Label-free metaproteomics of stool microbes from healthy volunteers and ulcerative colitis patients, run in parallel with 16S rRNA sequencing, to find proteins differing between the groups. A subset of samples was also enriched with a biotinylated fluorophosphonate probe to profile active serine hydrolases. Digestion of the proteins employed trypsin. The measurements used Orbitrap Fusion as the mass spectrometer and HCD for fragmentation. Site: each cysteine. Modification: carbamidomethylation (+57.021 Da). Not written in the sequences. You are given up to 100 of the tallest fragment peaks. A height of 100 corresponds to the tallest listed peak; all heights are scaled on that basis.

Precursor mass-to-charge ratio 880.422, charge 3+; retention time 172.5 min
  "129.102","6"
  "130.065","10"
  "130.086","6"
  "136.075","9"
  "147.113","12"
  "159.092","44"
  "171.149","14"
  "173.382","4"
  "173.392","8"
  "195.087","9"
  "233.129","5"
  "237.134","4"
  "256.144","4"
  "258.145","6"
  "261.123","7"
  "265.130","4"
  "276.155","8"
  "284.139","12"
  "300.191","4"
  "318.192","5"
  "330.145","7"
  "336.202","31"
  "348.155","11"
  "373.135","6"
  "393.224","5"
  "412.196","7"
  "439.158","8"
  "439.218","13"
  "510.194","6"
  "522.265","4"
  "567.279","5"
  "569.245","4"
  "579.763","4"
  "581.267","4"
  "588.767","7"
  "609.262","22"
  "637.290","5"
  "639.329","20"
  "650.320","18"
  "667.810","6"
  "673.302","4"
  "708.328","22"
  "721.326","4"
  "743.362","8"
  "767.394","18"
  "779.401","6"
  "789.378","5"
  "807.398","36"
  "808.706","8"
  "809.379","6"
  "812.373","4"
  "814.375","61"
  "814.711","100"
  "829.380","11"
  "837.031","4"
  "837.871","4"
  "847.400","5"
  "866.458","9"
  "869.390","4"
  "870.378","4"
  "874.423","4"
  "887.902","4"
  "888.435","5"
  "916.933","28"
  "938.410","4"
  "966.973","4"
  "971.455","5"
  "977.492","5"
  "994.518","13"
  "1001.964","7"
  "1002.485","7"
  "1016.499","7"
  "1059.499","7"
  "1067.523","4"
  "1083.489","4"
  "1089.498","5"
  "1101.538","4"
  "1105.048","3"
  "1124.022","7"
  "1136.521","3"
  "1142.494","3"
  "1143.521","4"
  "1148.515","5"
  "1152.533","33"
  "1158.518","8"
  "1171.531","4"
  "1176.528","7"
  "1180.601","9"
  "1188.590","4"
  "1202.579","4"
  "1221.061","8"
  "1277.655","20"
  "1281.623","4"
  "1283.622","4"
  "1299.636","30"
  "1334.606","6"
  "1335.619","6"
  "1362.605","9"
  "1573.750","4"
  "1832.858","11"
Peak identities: no ion series assigned
Possible peptides: no reliable match
Precursor neutral mass: 2638.244 Da